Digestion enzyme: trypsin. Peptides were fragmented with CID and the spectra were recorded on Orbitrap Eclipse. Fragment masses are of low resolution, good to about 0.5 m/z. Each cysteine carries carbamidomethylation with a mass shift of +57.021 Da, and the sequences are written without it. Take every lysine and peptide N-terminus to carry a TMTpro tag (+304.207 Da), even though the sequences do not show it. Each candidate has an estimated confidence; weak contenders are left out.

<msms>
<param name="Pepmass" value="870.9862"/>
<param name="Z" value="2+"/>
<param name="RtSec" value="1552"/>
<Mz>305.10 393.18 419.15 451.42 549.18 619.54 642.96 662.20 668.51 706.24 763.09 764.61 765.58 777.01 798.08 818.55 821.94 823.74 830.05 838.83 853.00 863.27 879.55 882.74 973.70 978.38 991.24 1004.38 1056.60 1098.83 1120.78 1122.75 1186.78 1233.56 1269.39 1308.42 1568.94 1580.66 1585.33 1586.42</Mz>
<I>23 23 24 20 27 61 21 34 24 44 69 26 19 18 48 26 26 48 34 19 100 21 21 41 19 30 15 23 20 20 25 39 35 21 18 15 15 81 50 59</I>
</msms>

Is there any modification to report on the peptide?
Modifications to report: none.

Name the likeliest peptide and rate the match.
NTTEEVGSPAK (prob. 0.99)

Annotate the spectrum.
y1 +K = 451.42, y3 +PA = 619.54, y4 +S = 706.24, y5 +G = 763.09, y7 +EV = 991.24, y8 +E = 1120.78, y10^2+ +TT = 662.20, b1 +N = 419.15, b5 = 879.55, b6 +V = 978.38

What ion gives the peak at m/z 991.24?
Ion y7 is the peak at m/z 991.24: the last 7 residues (EVGSPAK), charge 1+.

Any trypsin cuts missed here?
Zero missed sites.

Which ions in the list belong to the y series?
y1, y3, y4, y5, y7, y8 and y10.